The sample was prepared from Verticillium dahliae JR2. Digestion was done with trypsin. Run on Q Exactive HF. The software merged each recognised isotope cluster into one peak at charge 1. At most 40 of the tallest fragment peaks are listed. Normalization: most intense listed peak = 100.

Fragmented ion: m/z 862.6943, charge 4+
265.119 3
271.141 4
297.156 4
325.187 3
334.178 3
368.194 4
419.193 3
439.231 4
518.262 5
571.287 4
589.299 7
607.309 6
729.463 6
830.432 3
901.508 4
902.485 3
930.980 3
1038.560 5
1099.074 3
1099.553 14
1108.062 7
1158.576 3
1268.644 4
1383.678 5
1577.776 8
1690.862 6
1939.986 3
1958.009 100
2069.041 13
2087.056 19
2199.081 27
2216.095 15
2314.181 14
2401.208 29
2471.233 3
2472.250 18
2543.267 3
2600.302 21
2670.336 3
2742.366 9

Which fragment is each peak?
y7 (729.46), y9 +GD (901.51), y10 +H (1038.56), y12 +ET (1268.64), y13 +D (1383.68), y14 +H[Carbamidomethyl] (1577.78), y15 +L (1690.86), y16^2 +L (902.49), y17^2 +G (930.98), y18 +P (1958.01), y19 +E (2087.06), y20^2 +Q (1108.06), y21 +V (2314.18), y22 +S (2401.21), y23 +A (2472.25), y24 +A (2543.27), y25 +G (2600.30), y27 +AA (2742.37), b3 +AVY (334.18), b6 +TTA (607.31), y18-H2O (1939.99), y19-H2O (2069.04), y20-NH3^2 (1099.55), b5-H2O (518.26), b6-H2O (589.30), b9-H2O (830.43), YT internal (265.12), AAGA internal (271.14)

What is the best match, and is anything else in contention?
AVYTTAVAAGAASVQEPGLLH[Carbamidomethyl]DETHGDVATAVIR - good, 90%

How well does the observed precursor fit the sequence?
The mass error is +1.5 ppm, as the calculated m/z is 862.6930.

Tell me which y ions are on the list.
y7, y9, y10, y12, y13, y14, y15, y16, y17, y18, y19, y20, y21, y22, y23, y24, y25 and y27.

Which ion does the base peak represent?
The ion observed at m/z 1958.009 is y18. It represents the last 18 residues (PGLLHDETHGDVATAVIR), charge 1+.